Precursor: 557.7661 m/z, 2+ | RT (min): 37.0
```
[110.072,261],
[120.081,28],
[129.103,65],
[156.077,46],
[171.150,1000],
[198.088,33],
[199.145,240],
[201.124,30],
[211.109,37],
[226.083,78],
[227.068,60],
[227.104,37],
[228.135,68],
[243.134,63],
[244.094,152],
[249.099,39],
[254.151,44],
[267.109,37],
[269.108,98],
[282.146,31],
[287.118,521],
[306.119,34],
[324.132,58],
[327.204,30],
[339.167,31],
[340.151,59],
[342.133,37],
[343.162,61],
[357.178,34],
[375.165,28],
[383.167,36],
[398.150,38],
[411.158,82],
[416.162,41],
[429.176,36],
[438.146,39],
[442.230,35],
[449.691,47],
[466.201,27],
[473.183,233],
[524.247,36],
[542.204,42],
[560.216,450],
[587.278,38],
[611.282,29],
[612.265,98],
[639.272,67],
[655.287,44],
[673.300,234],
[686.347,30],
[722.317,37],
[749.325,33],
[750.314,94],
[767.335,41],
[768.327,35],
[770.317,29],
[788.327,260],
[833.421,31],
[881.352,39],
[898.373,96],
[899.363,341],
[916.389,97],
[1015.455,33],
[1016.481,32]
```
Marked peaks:
287.118  y2
416.162  y3
473.183  y4
560.216  y5
673.300  y6
788.327  y7
916.389  y8
1015.455  y9
199.145  b2
327.204  b3
442.230  b4
269.108  y2-H2O
398.150  y3-H2O
542.204  y5-H2O
655.287  y6-H2O
770.317  y7-H2O
898.373  y8-H2O
899.363  y8-NH3
449.691  y8-H2O++
171.150  a2
201.124  int(LS)
228.135  int(VQ)
244.094  int(QD)
249.099  int(EH-H2O)
267.109  int(EH)
306.119  int(GEH-H2O)
324.132  int(GEH)
343.162  int(VQD)
357.178  int(QDL)
110.072  imm H
Ranked matches: {"VVQDLSGEHM": "99%"}
Share of listed intensity explained: 75%
Source protein: WD repeat-containing protein 44 (WDR44, Q5JSH3)
Position in protein: 502-511
Taxon: Homo sapiens

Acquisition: Species: Homo sapiens. Fragmented by HCD.